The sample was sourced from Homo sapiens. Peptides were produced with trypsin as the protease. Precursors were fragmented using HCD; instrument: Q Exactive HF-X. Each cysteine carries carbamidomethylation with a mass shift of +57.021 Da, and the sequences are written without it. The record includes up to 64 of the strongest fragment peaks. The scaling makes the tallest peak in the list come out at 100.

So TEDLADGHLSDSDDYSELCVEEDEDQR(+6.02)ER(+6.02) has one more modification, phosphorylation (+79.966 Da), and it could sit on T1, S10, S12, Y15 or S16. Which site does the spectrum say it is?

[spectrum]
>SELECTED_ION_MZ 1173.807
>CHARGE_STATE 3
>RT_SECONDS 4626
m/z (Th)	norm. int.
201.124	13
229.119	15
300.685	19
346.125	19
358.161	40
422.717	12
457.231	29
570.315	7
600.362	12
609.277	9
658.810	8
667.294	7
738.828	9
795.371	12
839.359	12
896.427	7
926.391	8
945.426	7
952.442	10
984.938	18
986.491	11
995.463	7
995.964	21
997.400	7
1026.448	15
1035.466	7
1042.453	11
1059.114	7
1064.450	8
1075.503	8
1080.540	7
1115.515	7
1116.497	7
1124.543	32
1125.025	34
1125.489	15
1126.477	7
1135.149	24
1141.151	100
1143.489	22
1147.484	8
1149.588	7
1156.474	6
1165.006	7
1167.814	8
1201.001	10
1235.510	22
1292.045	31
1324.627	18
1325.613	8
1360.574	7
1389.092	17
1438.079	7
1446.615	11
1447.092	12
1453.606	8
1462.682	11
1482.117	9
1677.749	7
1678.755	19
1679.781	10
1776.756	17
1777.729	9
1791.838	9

Putting the modification on S10 matches y18^2 at 1143.489 and y19^2 at 1201.001; putting it on S12 does not. ion(s): y15^2 at 984.938, y16^2 at 1042.453 and y18^2 at 1143.489 | fits: S10 | does not fit: Y15. Looking at y15^2 at 984.938, y16^2 at 1042.453 and y18^2 at 1143.489, the match is with S10, not with S16. TEDLADGHLS(+79.97)DSDDYSELCVEEDEDQR(+6.02)ER(+6.02), modified at S10.

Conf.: high
Explained peaks: 201.124 DL-CO internal, 229.119 DL internal, 300.685 y4^2, 346.125 b3, 358.161 EDL internal, 422.717 y6^2, 600.362 y4, 609.277 y9^2, 658.810 y10^2, 738.828 y11^2, 795.371 y12^2, 839.359 b8, 952.442 b9, 984.938 y15^2, 1042.453 y16^2, 1141.151 precursor-H3PO4^3, 1143.489 y18^2, 1167.814 precursor-H2O^3, 1201.001 y19^2, 1235.510 y20-H3PO4^2, 1292.045 y21-H3PO4^2, 1360.574 y22-H3PO4^2, 1389.092 y23-H3PO4^2, 1438.079 y23^2, 1446.615 y24-H3PO4^2, 1482.117 y25-H3PO4^2